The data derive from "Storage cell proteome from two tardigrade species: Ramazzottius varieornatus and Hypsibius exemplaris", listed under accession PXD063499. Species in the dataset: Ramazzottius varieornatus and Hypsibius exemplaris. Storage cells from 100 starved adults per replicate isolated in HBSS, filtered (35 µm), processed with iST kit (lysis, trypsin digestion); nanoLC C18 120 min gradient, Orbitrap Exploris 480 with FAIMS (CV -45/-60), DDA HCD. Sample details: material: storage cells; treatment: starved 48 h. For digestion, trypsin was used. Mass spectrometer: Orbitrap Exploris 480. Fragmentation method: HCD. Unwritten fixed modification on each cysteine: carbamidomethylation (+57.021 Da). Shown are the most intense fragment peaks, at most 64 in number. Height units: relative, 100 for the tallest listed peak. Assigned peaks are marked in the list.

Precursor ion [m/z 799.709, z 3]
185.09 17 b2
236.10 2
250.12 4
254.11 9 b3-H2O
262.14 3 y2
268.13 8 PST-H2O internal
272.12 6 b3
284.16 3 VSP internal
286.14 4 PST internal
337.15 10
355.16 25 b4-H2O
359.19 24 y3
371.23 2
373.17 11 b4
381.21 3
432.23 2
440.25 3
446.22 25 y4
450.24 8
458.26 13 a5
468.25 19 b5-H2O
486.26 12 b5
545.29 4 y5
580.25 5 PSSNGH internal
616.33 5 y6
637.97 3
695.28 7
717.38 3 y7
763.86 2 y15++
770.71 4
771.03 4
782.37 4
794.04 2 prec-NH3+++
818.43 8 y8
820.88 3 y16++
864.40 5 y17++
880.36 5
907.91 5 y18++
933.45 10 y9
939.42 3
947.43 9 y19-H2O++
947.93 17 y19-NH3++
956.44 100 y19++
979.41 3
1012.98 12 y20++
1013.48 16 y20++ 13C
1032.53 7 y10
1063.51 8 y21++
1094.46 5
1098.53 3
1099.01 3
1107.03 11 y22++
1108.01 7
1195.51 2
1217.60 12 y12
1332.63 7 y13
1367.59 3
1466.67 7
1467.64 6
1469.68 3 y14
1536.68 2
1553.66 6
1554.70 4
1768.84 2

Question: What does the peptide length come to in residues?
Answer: Residue count: 24.

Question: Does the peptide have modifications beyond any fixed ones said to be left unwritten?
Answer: None to report.

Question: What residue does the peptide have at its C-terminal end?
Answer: That is lysine (K).

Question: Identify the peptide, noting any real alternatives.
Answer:
1) SPSTLPSSNGHDGQVDTTAVSPDK, 0.99

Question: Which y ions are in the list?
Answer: y2, y3, y4, y5, y6, y7, y8, y9, y10, y12, y13, y14, y15, y16, y17, y18, y19, y20, y21 and y22.

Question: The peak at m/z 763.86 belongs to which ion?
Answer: m/z 763.86 = y15++; the last 15 residues (GHDGQVDTTAVSPDK), charge 2+.